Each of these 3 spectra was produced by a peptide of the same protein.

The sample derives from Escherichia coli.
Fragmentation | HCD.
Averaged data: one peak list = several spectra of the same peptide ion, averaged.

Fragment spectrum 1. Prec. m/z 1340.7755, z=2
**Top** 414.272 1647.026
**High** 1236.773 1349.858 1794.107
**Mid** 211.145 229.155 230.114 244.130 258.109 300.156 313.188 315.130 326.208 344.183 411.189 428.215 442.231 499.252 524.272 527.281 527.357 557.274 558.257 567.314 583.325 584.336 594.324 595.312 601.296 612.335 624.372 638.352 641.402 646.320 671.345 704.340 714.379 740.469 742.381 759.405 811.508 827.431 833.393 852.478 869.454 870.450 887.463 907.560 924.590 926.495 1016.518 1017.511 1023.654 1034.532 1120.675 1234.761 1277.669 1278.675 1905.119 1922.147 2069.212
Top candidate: LAQEGLFQFPTVIGGVVLAVNIPGLK - high, 99%
Identified fragments:
ion	m/z
y17+	1647.026
y4+	414.272
y13+	1236.773
y18+	1794.107
y14+	1349.858
b9+	1034.532
y6+	641.402
b8+	887.463
y8+	811.508
b6+	612.335
b7+	759.405
y7+	740.469
y9+	924.590
y19+	1922.147
a6+	584.336
b5+	499.252
y20+	2069.212
y10+	1023.654
b6-H2O+	594.324
b9-NH3+	1017.511
y9-NH3+	907.560
b3+	313.188
b6-NH3+	595.312
y19-NH3+	1905.119
QEGL internal	428.215
EGL internal	300.156
IP internal	211.145
y6-NH3+	624.372
b9-H2O+	1016.518
QEG internal	315.130
b7-NH3+	742.381
QE internal	258.109
y5+	527.357
QE-CO internal	230.114
b8-H2O+	869.454
b4+	442.231

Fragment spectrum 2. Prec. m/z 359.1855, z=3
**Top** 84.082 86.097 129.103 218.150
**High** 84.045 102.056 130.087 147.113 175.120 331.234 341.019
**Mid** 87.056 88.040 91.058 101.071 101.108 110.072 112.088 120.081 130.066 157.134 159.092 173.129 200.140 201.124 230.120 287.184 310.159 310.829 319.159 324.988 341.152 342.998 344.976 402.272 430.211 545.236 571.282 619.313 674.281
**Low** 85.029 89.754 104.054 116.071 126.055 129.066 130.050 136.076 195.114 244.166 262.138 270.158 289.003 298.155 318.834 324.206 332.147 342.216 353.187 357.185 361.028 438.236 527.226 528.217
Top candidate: KWDDEAIAK - high, 99%
Identified fragments:
ion	m/z
imm. L/I	86.097
imm. K-NH3	84.082
y1-H2O+	129.103
y2+	218.150
y1+	147.113
imm. E	102.056
imm. E-H2O	84.045
y1-NH3+	130.087
y3+	331.234
b4+	545.236
y4+	402.272
y2-H2O+	200.140
b3+	430.211
imm. D	88.040
a1+	101.108
a2+	287.184
b5+	674.281
imm. W	159.092
y2-NH3+	201.124
b4-H2O+	527.226
b2-NH3+	298.155

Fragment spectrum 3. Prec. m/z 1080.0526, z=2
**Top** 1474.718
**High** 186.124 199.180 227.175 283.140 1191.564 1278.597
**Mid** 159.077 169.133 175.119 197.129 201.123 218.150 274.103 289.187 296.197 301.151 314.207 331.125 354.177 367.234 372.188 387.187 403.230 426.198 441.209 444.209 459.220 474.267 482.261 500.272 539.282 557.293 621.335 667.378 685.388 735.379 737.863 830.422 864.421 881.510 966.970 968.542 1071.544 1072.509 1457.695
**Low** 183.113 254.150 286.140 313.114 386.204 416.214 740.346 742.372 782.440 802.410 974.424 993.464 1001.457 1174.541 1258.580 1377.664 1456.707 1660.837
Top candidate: LISADGKPVSPTEENFANAAK - high, 99%
Identified fragments:
ion	m/z
y14+	1474.718
a2+	199.180
b2+	227.175
GK internal	186.124
y11+	1191.564
y12+	1278.597
b7+	685.388
DGK internal	301.151
b3+	314.207
SAD internal	274.103
b5+	500.272
y4+	403.230
y5+	474.267
y2+	218.150
SADG internal	331.125
y3+	289.187
y16++	830.422
b3-H2O+	296.197
prec-NH3++	1071.544
SA internal	159.077
y7+	735.379
y14-NH3+	1457.695
b4-H2O+	367.234
y19++	966.970
b9+	881.510
b7-H2O+	667.378
ISAD internal	387.187
y6+	621.335
y8+	864.421
b10+	968.542
b6+	557.293
PV-CO internal	169.133
y14++	737.863
b5-H2O+	482.261
PV internal	197.129
y2-NH3+	201.123
ADGK internal	372.188
b6-H2O+	539.282
y14-H2O+	1456.707
y13+	1377.664
y4-NH3+	386.204
b8+	782.440
SPT internal	286.140
y11-NH3+	1174.541
y9+	993.464

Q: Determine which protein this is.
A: Phosphate-binding protein PstS (pstS, P0AG82).

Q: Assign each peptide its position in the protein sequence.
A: LAQEGLFQFPTVIGGVVLAVNIPGLK (89-114), KWDDEAIAK (135-143), LISADGKPVSPTEENFANAAK (234-254).

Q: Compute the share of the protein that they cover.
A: 56 out of 346 residues (16%).